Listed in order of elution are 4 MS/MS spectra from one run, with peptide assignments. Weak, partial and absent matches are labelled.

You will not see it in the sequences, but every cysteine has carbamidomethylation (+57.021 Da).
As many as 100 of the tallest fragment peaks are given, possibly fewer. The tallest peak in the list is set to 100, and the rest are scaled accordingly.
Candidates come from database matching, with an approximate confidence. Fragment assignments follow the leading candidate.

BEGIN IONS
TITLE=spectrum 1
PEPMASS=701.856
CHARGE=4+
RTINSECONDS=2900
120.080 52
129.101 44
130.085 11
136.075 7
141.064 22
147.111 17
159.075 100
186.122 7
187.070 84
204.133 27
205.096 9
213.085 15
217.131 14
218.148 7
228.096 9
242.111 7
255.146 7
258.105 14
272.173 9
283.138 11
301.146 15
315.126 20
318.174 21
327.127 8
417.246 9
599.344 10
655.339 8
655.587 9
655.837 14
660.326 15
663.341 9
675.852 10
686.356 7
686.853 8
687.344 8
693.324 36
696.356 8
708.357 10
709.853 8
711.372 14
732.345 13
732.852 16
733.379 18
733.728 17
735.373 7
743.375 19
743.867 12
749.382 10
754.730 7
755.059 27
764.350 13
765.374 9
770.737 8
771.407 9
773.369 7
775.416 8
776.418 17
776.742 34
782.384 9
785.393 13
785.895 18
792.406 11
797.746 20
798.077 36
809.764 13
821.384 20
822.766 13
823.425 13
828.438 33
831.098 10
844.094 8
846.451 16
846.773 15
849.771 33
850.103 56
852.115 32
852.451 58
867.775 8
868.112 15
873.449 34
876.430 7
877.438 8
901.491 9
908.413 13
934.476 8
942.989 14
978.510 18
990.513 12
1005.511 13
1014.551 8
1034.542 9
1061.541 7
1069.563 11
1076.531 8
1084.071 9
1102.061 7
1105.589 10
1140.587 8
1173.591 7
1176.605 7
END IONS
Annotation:
147.111,y1+
204.133,y2+
318.174,y3+
417.246,y4+
663.341,y6+
743.375,y13++
754.730,y19+++
797.746,y20+++
849.771,y22+++
873.449,y23+++
655.339,y23++++
187.070,b2+
258.105,b3+
315.126,b4+
660.326,b12++
867.775,b23+++
129.101,y1-H2O+
130.085,y1-NH3+
186.122,y2-H2O+
301.146,y3-NH3+
599.344,y6-CH4SO+
908.413,y8-NH3+
1176.605,y10-H2O+
711.372,y13-CH4SO++
686.853,b13-H2O++
687.344,b13-NH3++
1005.511,b18-NH3++
159.075,a2+
120.080,imm(F)
136.075,imm(Y)
655.587,y23++++ M+1
655.837,y23++++ M+2
798.077,y20+++ M+1
850.103,y22+++ M+1
868.112,b23+++ M+1
Peptide call: DAAGVEFRTLMKAYGIRFDVM[+15.9949]VNGK 0.75; else DAAGVEFRTLM[+15.9949]KAYGIRFDVMVNGK 0.10
The peaks do not settle the modification site.

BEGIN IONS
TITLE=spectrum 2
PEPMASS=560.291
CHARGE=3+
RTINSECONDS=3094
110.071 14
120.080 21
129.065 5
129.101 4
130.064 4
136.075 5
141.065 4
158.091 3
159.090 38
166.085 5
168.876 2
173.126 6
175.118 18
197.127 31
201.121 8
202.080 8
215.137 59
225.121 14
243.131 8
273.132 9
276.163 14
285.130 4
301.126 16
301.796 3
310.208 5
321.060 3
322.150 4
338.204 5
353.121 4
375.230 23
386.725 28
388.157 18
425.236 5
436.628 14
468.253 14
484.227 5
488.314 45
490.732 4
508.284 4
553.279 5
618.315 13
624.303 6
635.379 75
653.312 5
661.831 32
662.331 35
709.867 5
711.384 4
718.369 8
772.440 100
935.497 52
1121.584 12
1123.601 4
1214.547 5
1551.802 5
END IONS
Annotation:
175.118,y1+
276.163,y2+
375.230,y3+
488.314,y4+
635.379,y5+
772.440,y6+
386.725,y6++
935.497,y7+
468.253,y7++
1121.584,y8+
618.315,y9++
661.831,y10++
718.369,y11++
243.131,b2+
158.091,y1-NH3+
653.312,y10-NH3++
709.867,y11-NH3++
225.121,b2-H2O+
338.204,b3-H2O+
425.236,b4-H2O+
215.137,a2+
173.126,int LS-CO
201.121,int LS
202.080,int SN
273.132,int NW-CO
285.130,int HF
301.126,int NW
388.157,int SNW
110.071,imm(H)
120.080,imm(F)
136.075,imm(Y)
159.090,imm(W)
662.331,y10++ M+1
Peptide call: ELLSNWYHFLVTR via the M+1 peak 0.90
Elemental formula: C80H116N20O20 | Bond coverage: 11 of 12

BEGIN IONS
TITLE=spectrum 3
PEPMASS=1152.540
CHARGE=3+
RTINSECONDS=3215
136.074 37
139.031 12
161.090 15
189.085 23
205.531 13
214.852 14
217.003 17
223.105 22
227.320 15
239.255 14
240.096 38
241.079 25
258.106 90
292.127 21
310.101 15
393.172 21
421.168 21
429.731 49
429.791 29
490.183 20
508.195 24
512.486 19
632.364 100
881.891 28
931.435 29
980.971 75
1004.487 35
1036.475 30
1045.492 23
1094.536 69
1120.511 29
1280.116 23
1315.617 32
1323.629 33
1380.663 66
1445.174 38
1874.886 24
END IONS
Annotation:
632.364,y5+
1004.487,y8+
881.891,y15++
931.435,y16++
980.971,y17++
1094.536,y19++
1280.116,y22++
1323.629,y23++
189.085,b2+
1036.475,y18-NH3++
258.106,b3-H2O+
421.168,b4-H2O+
161.090,a2+
292.127,int YQ
508.195,int SYQE
136.074,imm(Y)
Peptide call: STSYQELSEELVQVVENSELADEQDKETVR via the M+1 peak 0.70; else STSYQ[+0.9840]ELSEELVQVVENSELADEQDKETVR 0.10; else STSYQELSEELVQ[+0.9840]VVENSELADEQDKETVR 0.05

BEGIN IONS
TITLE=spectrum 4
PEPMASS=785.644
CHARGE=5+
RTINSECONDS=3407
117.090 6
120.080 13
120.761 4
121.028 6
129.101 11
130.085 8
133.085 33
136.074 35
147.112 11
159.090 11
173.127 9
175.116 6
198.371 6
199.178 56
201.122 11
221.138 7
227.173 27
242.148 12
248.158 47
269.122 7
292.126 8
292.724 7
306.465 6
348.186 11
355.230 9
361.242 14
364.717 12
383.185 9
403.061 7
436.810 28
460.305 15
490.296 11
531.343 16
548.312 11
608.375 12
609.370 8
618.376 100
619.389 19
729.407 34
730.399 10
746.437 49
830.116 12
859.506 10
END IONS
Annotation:
147.112,y1+
248.158,y2+
361.242,y3+
460.305,y4+
531.343,y5+
618.376,y6+
746.437,y7+
859.506,y8+
227.173,b2+
355.230,b3+
129.101,y1-H2O+
130.085,y1-NH3+
729.407,y7-NH3+
364.717,y7-H2O++
608.375,b6-H2O+
199.178,a2+
173.127,int SI-CO
201.122,int SI
242.148,int LQ
292.126,int YQ
348.186,int LAY
120.080,imm(F)
136.074,imm(Y)
159.090,imm(W)
Peptide call: LLQASILAYLVVWVFLIKKGYQDVDTSLQSAVITK via the M+1 peak 0.75; else LLQASILAYLVVWVFLIKKGYQ[+0.9840]DVDTSLQSAVITK 0.15
A deamidated peptide is hard to tell from a heavier isotope of the unmodified one.

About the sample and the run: Organism of origin: Homo sapiens. Digestion enzyme: trypsin. Fragmentation mode: HCD.